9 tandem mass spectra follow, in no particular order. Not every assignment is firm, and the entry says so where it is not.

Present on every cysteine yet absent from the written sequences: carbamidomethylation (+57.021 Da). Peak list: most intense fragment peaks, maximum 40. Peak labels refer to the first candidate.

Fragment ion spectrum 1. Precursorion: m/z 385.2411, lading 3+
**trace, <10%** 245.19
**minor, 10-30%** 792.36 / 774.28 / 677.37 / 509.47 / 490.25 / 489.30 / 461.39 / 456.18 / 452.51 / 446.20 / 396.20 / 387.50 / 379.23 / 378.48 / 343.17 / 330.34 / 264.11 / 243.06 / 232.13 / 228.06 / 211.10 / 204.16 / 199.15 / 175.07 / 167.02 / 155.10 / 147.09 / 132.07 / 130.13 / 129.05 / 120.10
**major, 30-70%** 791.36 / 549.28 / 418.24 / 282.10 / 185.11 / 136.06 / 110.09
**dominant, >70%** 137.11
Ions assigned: y1 +R(+10.01) at 185.11, y2 +P at 282.10, y3 +K(+8.01) at 418.24, y4 +M at 549.28, y5 +Q at 677.37, y6 +N at 791.36, y6 2+ at 396.20, y8 2+ +II at 509.47, y2-H2O at 264.11, b2-H2O at 232.13, precursor-H2O 3+ at 379.23, y6 isotope at 792.36
Plausible peptides:
* K(+8.01)IINQMK(+8.01)PR(+10.01) - high

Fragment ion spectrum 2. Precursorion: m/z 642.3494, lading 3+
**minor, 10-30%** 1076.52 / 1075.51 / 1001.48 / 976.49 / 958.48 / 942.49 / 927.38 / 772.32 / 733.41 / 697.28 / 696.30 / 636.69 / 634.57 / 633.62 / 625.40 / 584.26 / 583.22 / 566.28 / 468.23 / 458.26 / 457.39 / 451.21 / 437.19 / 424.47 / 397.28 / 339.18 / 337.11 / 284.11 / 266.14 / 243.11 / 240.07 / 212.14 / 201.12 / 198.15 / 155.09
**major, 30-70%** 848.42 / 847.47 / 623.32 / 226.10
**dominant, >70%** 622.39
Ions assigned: nothing assigned
Plausible peptides: no confident match

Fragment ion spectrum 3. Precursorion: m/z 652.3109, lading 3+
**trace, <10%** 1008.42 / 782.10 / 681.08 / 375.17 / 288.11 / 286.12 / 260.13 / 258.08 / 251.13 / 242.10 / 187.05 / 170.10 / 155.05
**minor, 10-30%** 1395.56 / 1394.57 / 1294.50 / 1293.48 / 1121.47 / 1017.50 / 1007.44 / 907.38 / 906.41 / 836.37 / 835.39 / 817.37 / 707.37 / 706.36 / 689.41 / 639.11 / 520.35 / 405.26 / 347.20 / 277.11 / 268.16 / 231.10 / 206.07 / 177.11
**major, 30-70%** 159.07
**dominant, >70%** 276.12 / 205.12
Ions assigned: y1 +K(+8.01) at 155.05, y2 +L at 268.16, y3 +H at 405.26, y4 +D at 520.35, y5 +W at 706.36, y6 +E at 835.39, y7 +A at 906.41, y8 +T at 1007.44, y9 +N at 1121.47, y11 +GD at 1293.48, y12 +T at 1394.57, b2 +FG at 205.12, b3 +A at 276.12, b4 +V at 375.17, y2-NH3 at 251.13, y6-H2O at 817.37, y13-H2O 2+ at 782.10, b2-H2O at 187.05, b3-H2O at 258.08, a2 at 177.11, a4 at 347.20, Imm-W at 159.07, y5 isotope at 707.37, y6 isotope at 836.37, y7 isotope at 907.38, y8 isotope at 1008.42, y11 isotope at 1294.50, y12 isotope at 1395.56
Plausible peptides:
* FGAVWTGDNTAEWDHLK(+8.01) - high

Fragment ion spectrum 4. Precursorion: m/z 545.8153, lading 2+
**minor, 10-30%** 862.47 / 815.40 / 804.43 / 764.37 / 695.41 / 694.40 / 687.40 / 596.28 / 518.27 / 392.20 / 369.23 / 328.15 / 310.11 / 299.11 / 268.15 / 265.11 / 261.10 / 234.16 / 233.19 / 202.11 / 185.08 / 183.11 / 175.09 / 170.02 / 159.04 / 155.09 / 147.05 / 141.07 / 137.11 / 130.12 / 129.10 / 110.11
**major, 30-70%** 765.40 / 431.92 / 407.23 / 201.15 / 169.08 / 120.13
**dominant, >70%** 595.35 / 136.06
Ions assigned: y1 +K(+8.01) at 155.09, y2 +L at 268.15, y3 +T at 369.23, y5 +PE at 595.35, y6 +V at 694.40, y7 +A at 765.40, y8 +P at 862.47, y8 2+ at 431.92, a2 at 201.15, y5 isotope at 596.28, y6 isotope at 695.41
Plausible peptides:
* EVPAVPETLK(+8.01) - high

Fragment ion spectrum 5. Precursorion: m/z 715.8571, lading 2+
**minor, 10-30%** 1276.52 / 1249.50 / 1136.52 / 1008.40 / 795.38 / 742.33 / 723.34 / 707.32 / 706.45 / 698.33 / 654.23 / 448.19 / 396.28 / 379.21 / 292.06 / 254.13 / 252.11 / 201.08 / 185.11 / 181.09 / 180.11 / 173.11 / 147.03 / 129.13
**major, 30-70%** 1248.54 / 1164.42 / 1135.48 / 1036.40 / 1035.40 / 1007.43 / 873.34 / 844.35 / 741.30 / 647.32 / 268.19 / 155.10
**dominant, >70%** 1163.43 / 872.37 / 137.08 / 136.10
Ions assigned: y1 +K(+8.01) at 155.10, y2 +I at 268.19, y3 +Q at 396.28, b2 +SR(+10.01) at 254.13, b6 at 654.23, b7 +S at 741.30, b8 +M at 872.37, b9 +Y at 1035.40, b10 +Q at 1163.43, b11 +I at 1276.52, y3-NH3 at 379.21, b7-H2O at 723.34, Imm-Y at 136.10, b7 isotope at 742.33, b8 isotope at 873.34, b9 isotope at 1036.40, b10 isotope at 1164.42
Plausible peptides:
* SR(+10.01)AEAESMYQIK(+8.01) - high

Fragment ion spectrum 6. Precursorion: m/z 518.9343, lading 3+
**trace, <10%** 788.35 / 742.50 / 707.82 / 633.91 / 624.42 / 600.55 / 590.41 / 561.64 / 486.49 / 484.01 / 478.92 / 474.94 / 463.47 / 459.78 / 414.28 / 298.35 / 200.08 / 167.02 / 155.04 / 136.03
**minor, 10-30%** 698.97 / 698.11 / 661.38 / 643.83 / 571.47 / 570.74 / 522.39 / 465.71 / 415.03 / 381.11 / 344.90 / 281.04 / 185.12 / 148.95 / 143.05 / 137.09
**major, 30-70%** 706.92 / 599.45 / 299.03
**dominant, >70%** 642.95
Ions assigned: y1 +R(+10.01) at 185.12, y6 at 661.38, y7 2+ +R(+10.01) at 414.28, y8 2+ +E at 478.92, y9 2+ +S at 522.39, y10 2+ +P at 570.74, y10 3+ at 381.11, y11 2+ +G at 599.45, y12 2+ +S at 642.95, y13 2+ +Q at 706.92, y14 2+ +A at 742.50, b2 +AA at 143.05, b3 2+ +Q at 136.03, y1-H2O at 167.02, y11-H2O 2+ at 590.41, y12-H2O 2+ at 633.91
Plausible peptides:
* AAQSGPSER(+10.01)PGPPQR(+10.01) - high

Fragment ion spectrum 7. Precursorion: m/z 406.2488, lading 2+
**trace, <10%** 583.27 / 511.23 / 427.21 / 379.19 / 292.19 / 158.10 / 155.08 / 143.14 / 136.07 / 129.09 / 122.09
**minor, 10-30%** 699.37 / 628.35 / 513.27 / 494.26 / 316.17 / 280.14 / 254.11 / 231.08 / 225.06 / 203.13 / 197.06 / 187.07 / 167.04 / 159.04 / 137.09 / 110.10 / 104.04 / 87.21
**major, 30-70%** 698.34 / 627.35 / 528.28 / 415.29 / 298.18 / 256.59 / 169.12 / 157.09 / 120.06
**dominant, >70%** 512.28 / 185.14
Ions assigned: y2 +LR(+10.01) at 298.18, y3 +E at 427.21, y4 +T at 528.28, y5 +V at 627.35, y6 +A at 698.34, y2-H2O at 280.14, y4-NH3 at 511.23, a2 at 157.09, b2-H2O or y1-H2O at 167.04, y1 or b2 at 185.14, y5 isotope at 628.35, y6 isotope at 699.37
Plausible peptides:
* LAVTELR(+10.01) - high

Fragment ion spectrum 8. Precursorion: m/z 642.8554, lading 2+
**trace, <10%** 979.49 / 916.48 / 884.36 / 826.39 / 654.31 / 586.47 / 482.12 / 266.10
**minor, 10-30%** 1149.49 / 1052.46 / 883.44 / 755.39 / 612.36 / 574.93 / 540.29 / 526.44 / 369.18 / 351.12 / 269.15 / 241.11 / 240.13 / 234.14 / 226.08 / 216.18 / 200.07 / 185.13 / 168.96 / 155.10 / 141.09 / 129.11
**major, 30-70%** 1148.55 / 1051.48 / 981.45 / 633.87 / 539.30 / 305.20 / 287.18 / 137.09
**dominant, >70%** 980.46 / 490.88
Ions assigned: y1 +R(+10.01) at 185.13, y3 +PS at 369.18, y5 +AV at 539.30, y6 +D at 654.31, y7 +T at 755.39, y8 +A at 826.39, y9 +G at 883.44, y10 +P at 980.46, y10 2+ at 490.88, y11 +A at 1051.48, y11 2+ at 526.44, y12 +P at 1148.55, y12 2+ at 574.93, b2 +K(+8.01)P at 234.14, b3 +A at 305.20, b10 at 916.48, y3-H2O at 351.12, b2-H2O at 216.18, b3-H2O at 287.18, precursor-H2O 2+ at 633.87, y5 isotope at 540.29, y9 isotope at 884.36, y10 isotope at 981.45, y11 isotope at 1052.46, y12 isotope at 1149.49
Plausible peptides:
* K(+8.01)PAPGATDAVPSR(+10.01) - high

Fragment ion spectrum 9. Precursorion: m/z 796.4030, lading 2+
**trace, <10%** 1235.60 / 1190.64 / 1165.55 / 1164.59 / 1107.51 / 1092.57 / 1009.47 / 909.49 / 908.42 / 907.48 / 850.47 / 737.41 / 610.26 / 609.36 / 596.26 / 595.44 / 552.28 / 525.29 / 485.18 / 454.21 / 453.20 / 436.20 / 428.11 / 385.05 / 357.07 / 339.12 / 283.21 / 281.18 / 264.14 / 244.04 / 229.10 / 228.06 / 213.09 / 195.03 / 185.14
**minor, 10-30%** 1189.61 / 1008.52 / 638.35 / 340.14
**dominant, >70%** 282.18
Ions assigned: y1 +R(+10.01) at 185.14, y2 +P at 282.18, y4 +GD at 454.21, y5 +A at 525.29, y6 +L at 638.35, y7 +V at 737.41, y8 +L at 850.47, y11 +GGQ at 1092.57, y12 +P at 1189.61, y12 2+ at 595.44, y2-H2O at 264.14, y4-H2O at 436.20, b2-H2O at 213.09, b4-H2O at 385.05, b7-H2O at 596.26, y12 isotope at 1190.64
Plausible peptides:
* ETGDPGGQLVLAGDPR(+10.01) - high

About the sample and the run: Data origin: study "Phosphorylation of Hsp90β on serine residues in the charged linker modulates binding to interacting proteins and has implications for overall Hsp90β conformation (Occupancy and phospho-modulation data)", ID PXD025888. Origin (species): Homo sapiens. MS/MS acquired on Orbitrap Fusion. Fragment tolerance: 0.5 m/z.